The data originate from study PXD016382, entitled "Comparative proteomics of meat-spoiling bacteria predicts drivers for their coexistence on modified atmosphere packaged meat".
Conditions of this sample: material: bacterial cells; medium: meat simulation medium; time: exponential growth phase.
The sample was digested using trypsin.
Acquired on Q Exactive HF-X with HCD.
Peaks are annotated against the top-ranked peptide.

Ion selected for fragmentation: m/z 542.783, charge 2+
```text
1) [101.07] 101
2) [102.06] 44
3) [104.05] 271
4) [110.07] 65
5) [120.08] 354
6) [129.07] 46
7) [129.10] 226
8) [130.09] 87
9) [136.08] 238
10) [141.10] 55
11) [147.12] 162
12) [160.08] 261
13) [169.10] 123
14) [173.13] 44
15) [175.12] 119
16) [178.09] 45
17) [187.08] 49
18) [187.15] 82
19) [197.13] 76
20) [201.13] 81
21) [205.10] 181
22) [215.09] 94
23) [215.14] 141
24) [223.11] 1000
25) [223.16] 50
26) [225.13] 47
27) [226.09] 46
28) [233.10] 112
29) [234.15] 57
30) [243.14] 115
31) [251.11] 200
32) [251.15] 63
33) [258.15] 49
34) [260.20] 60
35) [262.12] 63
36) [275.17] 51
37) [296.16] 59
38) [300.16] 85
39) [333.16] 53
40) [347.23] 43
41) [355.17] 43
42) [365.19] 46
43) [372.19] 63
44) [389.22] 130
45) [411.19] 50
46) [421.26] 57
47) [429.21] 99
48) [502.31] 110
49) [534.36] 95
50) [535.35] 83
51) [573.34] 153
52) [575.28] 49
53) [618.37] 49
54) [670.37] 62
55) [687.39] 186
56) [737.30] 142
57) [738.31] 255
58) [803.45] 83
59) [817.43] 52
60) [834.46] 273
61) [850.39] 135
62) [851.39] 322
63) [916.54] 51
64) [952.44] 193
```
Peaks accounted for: y(1)+ +K 147.12, y(2)+ +Q 275.17, y(3)+ +N 389.22, y(4)+ +L 502.31, y(5)+ +A 573.34, y(6)+ +N 687.39, y(7)+ +F 834.46, b(2)+ +SY 251.11, y(1)-H2O+ 129.10, y(1)-NH3+ 130.09, y(2)-NH3+ 258.15, y(3)-NH3+ 372.19, y(6)-NH3+ 670.37, y(7)-NH3+ 817.43, b(2)-H2O+ 233.10, a(2)+ 223.11, int(FN) 262.12, int(FNA) 333.16, Q immonium 101.07, F immonium 120.08, Y immonium 136.08
Likeliest peptide: SYFNALNQK 0.99
Mods: none; Formula: C49H73N13O15; Intensity explained: 47%; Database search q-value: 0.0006; Protein: Probable butyrate kinase (buk, A0A2X0QIZ3); Organism: Brochothrix thermosphacta; Order not shown by the fragments: S1-Y2